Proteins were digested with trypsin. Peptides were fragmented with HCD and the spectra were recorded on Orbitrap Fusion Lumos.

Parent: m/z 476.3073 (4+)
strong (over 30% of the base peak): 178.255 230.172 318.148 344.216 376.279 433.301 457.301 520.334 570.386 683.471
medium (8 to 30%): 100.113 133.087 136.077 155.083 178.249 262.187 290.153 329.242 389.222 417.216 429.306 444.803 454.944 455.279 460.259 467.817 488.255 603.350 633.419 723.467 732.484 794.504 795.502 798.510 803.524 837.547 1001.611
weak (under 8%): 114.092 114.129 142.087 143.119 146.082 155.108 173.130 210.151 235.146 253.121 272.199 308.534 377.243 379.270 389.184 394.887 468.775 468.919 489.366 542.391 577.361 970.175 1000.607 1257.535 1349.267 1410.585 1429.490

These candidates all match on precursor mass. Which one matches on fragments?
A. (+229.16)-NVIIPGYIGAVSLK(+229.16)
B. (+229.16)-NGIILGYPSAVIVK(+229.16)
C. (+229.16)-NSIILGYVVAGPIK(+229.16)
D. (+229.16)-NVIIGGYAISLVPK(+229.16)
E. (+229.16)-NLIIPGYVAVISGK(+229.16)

E fits best. Totals of matched b and y ions: 4 for A, 2 for B, 3 for C, 2 for D and 12 for E.

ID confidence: 99%
What each peak is:
y1	376.28
y2	433.30
y3	520.33
y4	633.42
y5	732.48
y6	803.52
b1	344.22
b2	457.30
b3	570.39
b4	683.47
b6	837.55
b7	1000.61
a2	429.31
a3	542.39
int PG	155.08
int PGY	318.15
int PGYV	417.22
int PGYVA	488.26
imm(Y)	136.08
tag ion	230.17
b7 isotope	1001.61